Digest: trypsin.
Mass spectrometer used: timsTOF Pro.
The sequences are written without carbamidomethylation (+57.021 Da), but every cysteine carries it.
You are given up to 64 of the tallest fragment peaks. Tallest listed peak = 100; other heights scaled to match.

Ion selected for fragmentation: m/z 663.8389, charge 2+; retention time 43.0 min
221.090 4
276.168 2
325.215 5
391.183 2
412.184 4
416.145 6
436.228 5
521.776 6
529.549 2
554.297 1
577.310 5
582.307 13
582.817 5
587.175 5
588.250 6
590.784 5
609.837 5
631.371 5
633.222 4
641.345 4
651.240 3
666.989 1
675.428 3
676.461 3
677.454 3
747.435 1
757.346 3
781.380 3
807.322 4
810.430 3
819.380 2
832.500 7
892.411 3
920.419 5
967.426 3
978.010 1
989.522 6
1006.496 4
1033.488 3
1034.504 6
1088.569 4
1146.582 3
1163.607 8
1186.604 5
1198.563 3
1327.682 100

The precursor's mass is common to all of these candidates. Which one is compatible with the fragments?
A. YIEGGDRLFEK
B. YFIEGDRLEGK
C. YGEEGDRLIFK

C (YGEEGDRLIFK).

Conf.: 99%
Peak assignments: 582.307 is y10++ | 1163.607 is y10 | 590.784 is b10++ | 920.419 is b8 | 633.222 is b6-H2O | 1088.569 is y9-H2O | 221.090 is b2 | 807.322 is b7 | 1146.582 is y10-NH3 | 676.461 is y5 | 1033.488 is b9 | 892.411 is a8 | 276.168 is y2-H2O